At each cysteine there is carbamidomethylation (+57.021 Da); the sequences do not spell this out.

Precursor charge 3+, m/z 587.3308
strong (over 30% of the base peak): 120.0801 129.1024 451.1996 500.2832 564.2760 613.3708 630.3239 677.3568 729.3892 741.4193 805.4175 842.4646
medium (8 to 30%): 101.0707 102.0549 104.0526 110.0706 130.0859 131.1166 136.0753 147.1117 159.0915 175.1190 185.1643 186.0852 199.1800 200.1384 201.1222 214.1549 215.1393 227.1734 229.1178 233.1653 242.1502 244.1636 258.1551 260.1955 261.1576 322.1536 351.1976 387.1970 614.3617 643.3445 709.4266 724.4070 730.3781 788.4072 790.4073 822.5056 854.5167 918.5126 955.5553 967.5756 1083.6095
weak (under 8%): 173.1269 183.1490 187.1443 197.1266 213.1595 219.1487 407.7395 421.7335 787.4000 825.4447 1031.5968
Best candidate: AKGSTGQVLLQLLEM[Oxidation]R - confident, 99%
Mods: oxidation on M15
Chemical formula: C75H134N22O24S
Calculated monoisotopic mass: 1758.9662 Da
Precursor mass error: +2.5 ppm
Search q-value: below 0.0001
Organism: Arabidopsis thaliana
Measured neutral mass: 1758.971 Da
What each peak is:
m/z 120.08: b3-H2O++
m/z 729.39: b8
m/z 564.28: y4
m/z 842.46: b9
m/z 805.42: y6
m/z 677.36: y5
m/z 741.42: y6-CH4SO
m/z 630.32: b7
m/z 500.28: y4-CH4SO
m/z 451.20: y3
m/z 175.12: y1
m/z 918.51: y7
m/z 199.18: internal-LL-CO
m/z 242.15: internal-LQ
m/z 101.07: immonium Q
m/z 387.20: y3-CH4SO
m/z 322.15: y2
m/z 258.16: y2-CH4SO
m/z 227.17: internal-LL
m/z 955.56: b10
m/z 788.41: y6-NH3
m/z 200.14: b2
m/z 185.16: internal-VL-CO
m/z 102.05: immonium E
m/z 1083.61: b11
m/z 104.05: immonium M
m/z 186.09: internal-GQ
m/z 214.15: internal-LQ-CO
m/z 421.73: b9++
m/z 1031.60: y8
m/z 825.44: b9-NH3
m/z 787.40: y6-H2O
m/z 213.16: internal-VL

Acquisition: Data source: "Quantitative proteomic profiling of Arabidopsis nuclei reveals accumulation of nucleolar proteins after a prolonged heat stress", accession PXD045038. organism=Arabidopsis thaliana. Conditions of this sample: strain: Col-0; material: seedling nuclei; time: 15-day-old seedlings; medium: MS medium with 1% sucrose; extract: nuclear protein extract. Enzyme: trypsin. The experiment used Q Exactive Plus as its mass spectrometer.